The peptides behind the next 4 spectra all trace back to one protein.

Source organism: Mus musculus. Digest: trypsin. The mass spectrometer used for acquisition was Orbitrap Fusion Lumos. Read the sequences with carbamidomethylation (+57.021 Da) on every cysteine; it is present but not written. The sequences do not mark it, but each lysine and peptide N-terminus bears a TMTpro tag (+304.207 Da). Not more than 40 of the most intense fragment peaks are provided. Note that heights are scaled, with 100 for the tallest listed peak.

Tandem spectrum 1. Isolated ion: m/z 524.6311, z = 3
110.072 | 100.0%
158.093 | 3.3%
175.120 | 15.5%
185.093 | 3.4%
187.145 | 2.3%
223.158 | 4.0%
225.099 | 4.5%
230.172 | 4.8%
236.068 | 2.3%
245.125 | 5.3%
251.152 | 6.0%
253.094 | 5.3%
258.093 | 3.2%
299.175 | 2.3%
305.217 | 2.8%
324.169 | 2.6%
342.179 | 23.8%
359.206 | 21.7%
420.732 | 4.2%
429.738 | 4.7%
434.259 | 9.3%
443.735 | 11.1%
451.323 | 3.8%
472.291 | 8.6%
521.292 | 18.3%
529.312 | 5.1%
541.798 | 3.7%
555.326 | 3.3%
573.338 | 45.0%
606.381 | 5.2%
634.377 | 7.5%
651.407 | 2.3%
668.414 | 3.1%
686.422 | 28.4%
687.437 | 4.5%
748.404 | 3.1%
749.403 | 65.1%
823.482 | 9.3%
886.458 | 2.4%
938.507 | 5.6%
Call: ESIDHLTIPSR [confident]
Fragment ions: 110.072 = imm H | 158.093 = y1-NH3 | 175.120 = y1 | 185.093 = int PS | 223.158 = int HL-CO | 225.099 = int DH-CO | 245.125 = y2-NH3 | 251.152 = int HL | 253.094 = int DH | 305.217 = tag ion | 342.179 = y3-NH3 | 359.206 = y3 | 434.259 = b1 | 443.735 = b5++ | 472.291 = y4 | 521.292 = b2 | 541.798 = b7-H2O++ | 555.326 = y5-H2O | 573.338 = y5 | 606.381 = a3 | 634.377 = b3 | 668.414 = y6-H2O | 686.422 = y6 | 749.403 = b4 | 823.482 = y7 | 886.458 = b5 | 938.507 = y8

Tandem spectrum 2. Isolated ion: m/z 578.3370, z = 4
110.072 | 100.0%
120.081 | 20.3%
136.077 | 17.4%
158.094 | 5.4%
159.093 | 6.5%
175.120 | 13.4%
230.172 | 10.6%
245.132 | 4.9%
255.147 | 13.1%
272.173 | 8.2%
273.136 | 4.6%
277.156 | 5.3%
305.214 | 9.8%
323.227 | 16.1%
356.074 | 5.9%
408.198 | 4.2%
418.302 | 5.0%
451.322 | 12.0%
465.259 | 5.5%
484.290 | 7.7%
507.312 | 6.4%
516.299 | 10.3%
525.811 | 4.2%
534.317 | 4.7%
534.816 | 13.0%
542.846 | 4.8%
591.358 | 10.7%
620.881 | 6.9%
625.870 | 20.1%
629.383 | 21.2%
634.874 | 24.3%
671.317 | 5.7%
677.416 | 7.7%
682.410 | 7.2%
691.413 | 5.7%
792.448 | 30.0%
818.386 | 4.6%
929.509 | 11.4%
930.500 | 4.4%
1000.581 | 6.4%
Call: DKDTLSIHYLMLPR [confident]
Fragment ions: 110.072 = imm H | 136.077 = imm Y | 158.094 = y1-NH3 | 175.120 = y1 | 245.132 = int LM | 255.147 = y2-NH3 | 272.173 = y2 | 277.156 = int YL | 305.214 = tag ion | 408.198 = int YLM | 465.259 = y7++ | 484.290 = b3++ | 516.299 = y4 | 525.811 = b4-H2O++ | 534.816 = b4++ | 591.358 = b5++ | 625.870 = b6-H2O++ | 629.383 = y5 | 634.874 = b6++ | 682.410 = b7-H2O++ | 691.413 = b7++ | 792.448 = y6 | 929.509 = y7

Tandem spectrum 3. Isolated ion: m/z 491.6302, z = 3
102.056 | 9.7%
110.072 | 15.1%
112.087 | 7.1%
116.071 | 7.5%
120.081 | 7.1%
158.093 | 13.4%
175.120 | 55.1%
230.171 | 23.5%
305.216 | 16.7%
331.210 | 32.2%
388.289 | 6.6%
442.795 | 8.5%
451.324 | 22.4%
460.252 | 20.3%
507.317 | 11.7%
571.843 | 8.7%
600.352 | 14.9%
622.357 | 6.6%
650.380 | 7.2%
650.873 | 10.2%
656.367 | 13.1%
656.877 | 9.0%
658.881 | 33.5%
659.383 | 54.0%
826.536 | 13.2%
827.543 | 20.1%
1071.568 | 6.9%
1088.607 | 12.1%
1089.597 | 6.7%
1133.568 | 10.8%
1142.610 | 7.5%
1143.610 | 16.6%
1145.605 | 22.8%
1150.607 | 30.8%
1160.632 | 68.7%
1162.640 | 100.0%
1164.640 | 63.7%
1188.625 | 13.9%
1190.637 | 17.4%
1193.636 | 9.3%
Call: FKEEGVR [confident]
Fragment ions: 102.056 = imm E | 112.087 = imm R-NH3 | 120.081 = imm F | 158.093 = y1-NH3 | 175.120 = y1 | 305.216 = tag ion | 331.210 = y3 | 442.795 = b2++ | 460.252 = y4 | 507.317 = b3++ | 571.843 = b4++ | 600.352 = b5++

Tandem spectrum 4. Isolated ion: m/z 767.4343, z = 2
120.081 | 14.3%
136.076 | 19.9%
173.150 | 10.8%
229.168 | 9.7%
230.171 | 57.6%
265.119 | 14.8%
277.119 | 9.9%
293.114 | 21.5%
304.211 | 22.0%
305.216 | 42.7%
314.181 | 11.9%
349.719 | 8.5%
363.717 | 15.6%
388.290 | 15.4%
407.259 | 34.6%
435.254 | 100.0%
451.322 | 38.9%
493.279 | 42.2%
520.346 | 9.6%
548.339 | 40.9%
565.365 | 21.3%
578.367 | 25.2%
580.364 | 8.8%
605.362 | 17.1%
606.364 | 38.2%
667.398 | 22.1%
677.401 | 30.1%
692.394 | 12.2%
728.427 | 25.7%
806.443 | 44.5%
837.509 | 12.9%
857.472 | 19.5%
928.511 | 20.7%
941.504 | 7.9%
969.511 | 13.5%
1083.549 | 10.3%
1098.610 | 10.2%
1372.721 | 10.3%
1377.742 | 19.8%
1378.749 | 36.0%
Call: MGIAEYNK [confident]
Fragment ions: 136.076 = imm Y | 265.119 = int EY-CO | 293.114 = int EY | 305.216 = tag ion | 451.322 = y1 | 493.279 = b2 | 548.339 = y2-NH3 | 565.365 = y2 | 578.367 = a3 | 606.364 = b3 | 677.401 = b4 | 728.427 = y3 | 806.443 = b5 | 857.472 = y4 | 928.511 = y5 | 969.511 = b6 | 1083.549 = b7 | 1098.610 = y7

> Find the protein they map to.
Isoleucine--tRNA ligase, cytoplasmic (Iars1, Q8BU30).

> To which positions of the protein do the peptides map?
MGIAEYNK (111-118), ESIDHLTIPSR (501-511), FKEEGVR (640-646), DKDTLSIHYLMLPR (795-808).

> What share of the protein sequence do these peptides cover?
40 of the 1262 residues, or 3%.